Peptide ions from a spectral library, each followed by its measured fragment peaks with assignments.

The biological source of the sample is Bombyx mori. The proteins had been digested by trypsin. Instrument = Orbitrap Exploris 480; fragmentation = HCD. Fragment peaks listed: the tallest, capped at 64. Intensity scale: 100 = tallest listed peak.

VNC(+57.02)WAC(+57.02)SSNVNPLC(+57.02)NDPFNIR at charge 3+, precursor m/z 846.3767
175.119 : 32% = y_1
183.149 : 18% = internal-PL-CO
186.124 : 19% = a_2
199.181 : 7%
201.087 : 7%
208.108 : 11%
211.145 : 9% = internal-PL
214.119 : 17% = b_2
217.134 : 12%
221.093 : 6%
226.082 : 6%
261.157 : 10%
275.080 : 7% = internal-NC(+57.02)
288.204 : 8% = y_2
297.120 : 11%
319.120 : 5%
355.176 : 12%
371.173 : 5% = internal-PLC(+57.02)
374.150 : 19% = b_3
375.199 : 7%
418.157 : 8% = internal-C(+57.02)WA
504.247 : 7%
548.211 : 5%
560.230 : 7% = b_4
600.245 : 9% = internal-PLC(+57.02)ND
623.308 : 15% = y_10++
631.265 : 11% = b_5
633.823 : 10%
634.334 : 6%
646.369 : 100% = y_5
648.354 : 6%
690.324 : 10%
705.373 : 7%
761.399 : 11% = y_6
803.396 : 6%
804.360 : 5%
818.466 : 7%
829.422 : 7%
836.443 : 5%
837.477 : 6%
837.983 : 17%
874.445 : 14%
875.441 : 22% = y_7
877.424 : 5%
889.503 : 7%
933.387 : 5%
945.474 : 6%
987.527 : 9%
1022.518 : 16%
1023.538 : 6%
1035.471 : 48% = y_8
1079.397 : 6% = b_9
1113.680 : 14%
1114.665 : 6%
1122.539 : 7%
1134.600 : 16%
1148.557 : 12% = y_9
1169.596 : 7%
1178.479 : 7% = b_10
1226.784 : 7%
1245.606 : 45% = y_10
1266.639 : 16%
1359.653 : 15% = y_11
1454.875 : 11%
Probability: 99%

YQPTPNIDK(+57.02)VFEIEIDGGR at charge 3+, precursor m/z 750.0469
159.092 : 15%
171.113 : 28%
175.119 : 19% = y_1
181.062 : 10%
181.097 : 100%
183.149 : 8%
185.092 : 6%
199.108 : 19%
199.181 : 7%
201.124 : 8%
212.103 : 26%
227.176 : 9%
233.129 : 12%
244.094 : 7%
258.076 : 9%
261.124 : 10%
272.173 : 12%
275.102 : 24% = b_2-NH3
289.162 : 58% = y_3
292.130 : 48% = b_2
325.188 : 12% = internal-PNI
404.189 : 34% = y_4
428.251 : 8%
440.214 : 15% = internal-PNID
458.253 : 9%
486.180 : 7%
517.274 : 21% = y_5
587.300 : 8%
625.338 : 10%
627.316 : 11%
646.316 : 23% = y_6
662.825 : 13%
711.827 : 9%
712.319 : 8%
715.350 : 14%
724.404 : 12% = internal-PNIDK(+57.02)V
740.404 : 11%
759.402 : 18% = y_7
768.873 : 10%
795.441 : 13%
796.424 : 12%
802.391 : 12%
813.451 : 13%
831.443 : 8%
839.474 : 9%
871.455 : 9%
879.960 : 46% = y_15++
880.459 : 55% = y_15++ 13C
888.447 : 18% = y_8
909.491 : 10%
917.408 : 9%
930.489 : 8% = y_16++
979.013 : 13% = y_17++
1000.515 : 8%
1025.526 : 9%
1035.514 : 42% = y_9
1077.585 : 17%
1134.581 : 22% = y_10
1140.559 : 8%
1227.588 : 11%
1244.621 : 7%
1319.697 : 11% = y_11
1324.648 : 36%
1434.731 : 16% = y_12
Probability: 90%